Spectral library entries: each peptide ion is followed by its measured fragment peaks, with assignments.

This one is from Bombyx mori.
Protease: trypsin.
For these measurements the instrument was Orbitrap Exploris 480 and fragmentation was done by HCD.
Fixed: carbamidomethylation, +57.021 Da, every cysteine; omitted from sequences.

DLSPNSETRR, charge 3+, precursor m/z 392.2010
129.10 / 372
130.09 / 201
136.08 / 357
141.10 / 197
147.11 / 257
149.03 / 49
152.08 / 49
156.10 / 59
157.10 / 107
158.09 / 56 = y1-NH3
159.11 / 43
161.09 / 75
169.10 / 103
173.13 / 41
175.12 / 433 = y1
183.11 / 73
185.09 / 54
187.15 / 48
189.09 / 37
201.12 / 999 = a2
214.64 / 73
217.10 / 114
221.13 / 59
223.11 / 59
229.12 / 146 = b2
235.11 / 160
238.16 / 37
258.16 / 102
263.11 / 91
265.12 / 44
286.14 / 40
298.68 / 104
322.16 / 40
324.67 / 61 = y5++
356.67 / 100
375.15 / 48
381.70 / 77 = y6++
413.20 / 39
415.24 / 41 = y3-NH3
422.21 / 54
428.27 / 194
430.23 / 325 = y7++
431.22 / 46
437.22 / 48
458.24 / 290
465.23 / 45 = y8-NH3++
473.74 / 529 = y8++
499.31 / 37
522.24 / 173
523.29 / 39
533.27 / 67
545.33 / 64
551.29 / 44
557.34 / 39
573.27 / 328
596.36 / 130
597.27 / 39
615.29 / 81
631.32 / 55 = y5-NH3
637.27 / 225
648.35 / 41 = y5
684.30 / 79
712.34 / 37
745.36 / 101 = y6-NH3
Match probability: 0.99